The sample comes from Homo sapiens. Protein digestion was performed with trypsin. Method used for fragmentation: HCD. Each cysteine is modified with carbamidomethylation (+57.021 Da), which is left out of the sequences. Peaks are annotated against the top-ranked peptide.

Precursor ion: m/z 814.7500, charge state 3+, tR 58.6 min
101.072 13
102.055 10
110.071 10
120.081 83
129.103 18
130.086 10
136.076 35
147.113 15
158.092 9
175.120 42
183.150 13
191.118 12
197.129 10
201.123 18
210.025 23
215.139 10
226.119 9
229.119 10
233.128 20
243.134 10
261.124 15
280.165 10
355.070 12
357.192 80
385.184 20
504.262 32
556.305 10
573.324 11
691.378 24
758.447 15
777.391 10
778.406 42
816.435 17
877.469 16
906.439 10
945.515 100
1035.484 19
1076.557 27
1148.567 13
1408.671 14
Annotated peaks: 175.120 = y1, 777.391 = y6, 906.439 = y7, 1035.484 = y8, 1148.567 = y9, 1408.671 = y11, 758.447 = b7, 158.092 = y1-NH3, 120.081 = b2-H2O(2+), 101.072 = immonium Q, 102.055 = immonium E, 136.076 = immonium Y
Candidate peptides:
1. KQVTSTLFQPYIEEICESLR at M+1 (fairly high, 85%)
Modified residues: only the fixed ones
Chemical formula: C108H173N27O35S
Calculated monoisotopic mass: 2440.2308 Da
Share of listed intensity explained: 31%
Backbone bonds with an ion: 7 of 19
Species: Homo sapiens
Order not fixed by the main ion series: K1-L7, F8-Q9, P10-Y11, I15-L19